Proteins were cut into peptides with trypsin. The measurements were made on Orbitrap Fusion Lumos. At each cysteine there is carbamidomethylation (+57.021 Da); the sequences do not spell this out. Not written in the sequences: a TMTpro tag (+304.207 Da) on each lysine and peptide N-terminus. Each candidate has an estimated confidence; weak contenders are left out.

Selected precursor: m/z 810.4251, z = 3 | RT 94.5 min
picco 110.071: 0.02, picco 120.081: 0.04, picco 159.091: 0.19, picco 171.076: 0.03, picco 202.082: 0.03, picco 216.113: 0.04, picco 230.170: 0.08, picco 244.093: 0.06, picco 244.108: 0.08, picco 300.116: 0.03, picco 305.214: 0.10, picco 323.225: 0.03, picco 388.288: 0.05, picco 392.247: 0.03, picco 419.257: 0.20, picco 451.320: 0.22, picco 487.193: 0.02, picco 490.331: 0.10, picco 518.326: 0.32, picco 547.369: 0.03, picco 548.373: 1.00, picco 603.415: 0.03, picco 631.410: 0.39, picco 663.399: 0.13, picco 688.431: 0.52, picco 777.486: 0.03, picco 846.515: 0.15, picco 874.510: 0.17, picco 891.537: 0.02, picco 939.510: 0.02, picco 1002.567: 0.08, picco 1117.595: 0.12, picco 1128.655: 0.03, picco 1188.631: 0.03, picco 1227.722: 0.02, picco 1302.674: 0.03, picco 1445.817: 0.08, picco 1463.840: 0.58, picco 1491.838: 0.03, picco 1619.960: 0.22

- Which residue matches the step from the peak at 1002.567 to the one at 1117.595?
  The gap comes to 115.028. The residue that fits is aspartate (D), residue mass 115.027.

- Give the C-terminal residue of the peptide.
  It is lysine (K).

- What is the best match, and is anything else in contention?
  NVLGWQDANSTEFDPK
Confidence in the match: 0.99

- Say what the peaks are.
  548.373,y2+
688.431,b4+
631.410,b3+
518.326,b2+
451.320,y1+
419.257,b1+
159.091,W immonium
874.510,b5+
846.515,a5+
663.399,y3+
1117.595,b7+
490.331,a2+
305.214,intact tag
1002.567,b6+
244.108,int GW
244.093,int QD
120.081,F immonium
216.113,int GW-CO
603.415,a3+
1188.631,b8+
202.082,int NS
1302.674,b9+
939.510,y5+
487.193,int GWQD

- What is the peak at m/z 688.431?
  The signal at m/z 688.431 is annotated b4+: the first 4 residues (NVLG), charge 1+.

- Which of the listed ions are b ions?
  b1, b2, b3, b4, b5, b6, b7, b8 and b9.

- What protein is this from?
  CTP synthase 1 (Ctps1, P70698), residues 412 to 427.